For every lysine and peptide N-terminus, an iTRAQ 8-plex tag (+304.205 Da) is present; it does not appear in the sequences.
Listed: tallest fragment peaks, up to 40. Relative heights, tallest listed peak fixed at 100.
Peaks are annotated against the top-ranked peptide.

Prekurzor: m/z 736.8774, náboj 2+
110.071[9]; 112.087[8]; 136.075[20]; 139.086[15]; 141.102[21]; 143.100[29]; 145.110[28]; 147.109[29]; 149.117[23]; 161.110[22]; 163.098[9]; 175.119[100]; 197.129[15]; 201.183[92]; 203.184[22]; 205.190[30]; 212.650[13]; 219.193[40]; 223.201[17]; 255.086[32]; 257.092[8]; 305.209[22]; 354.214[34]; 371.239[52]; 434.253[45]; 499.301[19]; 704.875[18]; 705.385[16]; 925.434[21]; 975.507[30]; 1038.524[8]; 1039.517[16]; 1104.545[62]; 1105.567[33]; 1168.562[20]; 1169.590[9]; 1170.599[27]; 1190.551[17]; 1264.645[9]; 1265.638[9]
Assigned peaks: R-NH3 immonium = 112.087, Y immonium = 136.075, y1 = 175.119, y3-NH3 = 354.214, y3 = 371.239, b1 = 434.253, b5-CH4SO = 925.434, y8-CH4SO = 975.507, b6-CH4SO = 1038.524, y8 = 1039.517
Best match: EMM[Oxidation]NYIPVR
Reliability: 60%
Alternative assignments: EM[Oxidation]MNYIPVR, 30%
Neutral mass: 1471.740 Da

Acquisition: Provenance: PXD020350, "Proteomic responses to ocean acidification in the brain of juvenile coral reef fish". Source species: Acanthochromis polyacanthus. Recorded for this sample: material: whole brain; time: juvenile, 5 weeks old; extract: protein, tryptic peptides, SCX fractionated; mixed channels: control and elevated CO2 (short-term, long-term, inter-generational) for sensitive and tolerant parental phenotypes. Digest: trypsin. The instrument was Q Exactive HF.